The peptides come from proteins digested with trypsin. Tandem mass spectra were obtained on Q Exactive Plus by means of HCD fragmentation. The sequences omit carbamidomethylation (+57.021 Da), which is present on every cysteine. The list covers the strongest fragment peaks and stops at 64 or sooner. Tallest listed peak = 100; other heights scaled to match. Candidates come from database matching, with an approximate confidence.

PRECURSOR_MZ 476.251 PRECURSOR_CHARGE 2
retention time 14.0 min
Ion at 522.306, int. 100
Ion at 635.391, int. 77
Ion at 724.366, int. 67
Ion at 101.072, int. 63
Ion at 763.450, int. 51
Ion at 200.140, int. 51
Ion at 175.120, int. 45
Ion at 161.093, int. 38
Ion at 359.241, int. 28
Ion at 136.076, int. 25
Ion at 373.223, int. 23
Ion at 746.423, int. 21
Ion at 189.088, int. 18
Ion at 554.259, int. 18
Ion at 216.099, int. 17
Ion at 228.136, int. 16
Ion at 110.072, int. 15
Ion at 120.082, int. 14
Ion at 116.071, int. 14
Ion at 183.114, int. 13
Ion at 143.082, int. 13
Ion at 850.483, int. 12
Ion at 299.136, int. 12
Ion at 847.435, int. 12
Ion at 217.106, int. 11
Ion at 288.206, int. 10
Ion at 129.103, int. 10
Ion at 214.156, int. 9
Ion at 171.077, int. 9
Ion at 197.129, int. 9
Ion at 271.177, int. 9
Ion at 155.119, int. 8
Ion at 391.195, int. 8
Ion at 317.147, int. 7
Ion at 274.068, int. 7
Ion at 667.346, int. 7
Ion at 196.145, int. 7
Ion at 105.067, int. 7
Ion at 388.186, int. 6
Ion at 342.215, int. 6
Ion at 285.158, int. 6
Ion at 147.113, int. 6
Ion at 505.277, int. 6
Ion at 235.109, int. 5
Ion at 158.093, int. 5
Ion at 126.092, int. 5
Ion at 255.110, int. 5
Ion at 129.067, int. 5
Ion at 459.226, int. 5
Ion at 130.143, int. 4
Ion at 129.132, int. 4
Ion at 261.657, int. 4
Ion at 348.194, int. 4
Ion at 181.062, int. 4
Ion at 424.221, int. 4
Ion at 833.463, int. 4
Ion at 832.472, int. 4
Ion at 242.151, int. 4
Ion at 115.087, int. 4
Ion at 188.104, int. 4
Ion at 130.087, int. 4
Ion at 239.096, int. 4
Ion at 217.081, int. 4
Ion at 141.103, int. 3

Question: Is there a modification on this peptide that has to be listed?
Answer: No modifications to list.

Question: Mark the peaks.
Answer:
136.076: immonium Y
158.093: y1-17
175.120: y1
200.140: a2
228.136: b2
285.158: b3
391.195: y3
554.259: y4
667.346: y5
724.366: y6

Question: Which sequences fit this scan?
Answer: NLGLYSER (99%)

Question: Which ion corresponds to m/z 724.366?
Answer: m/z 724.366 is assigned as y6, that is, the last 6 residues (GLYSER), charge 1+.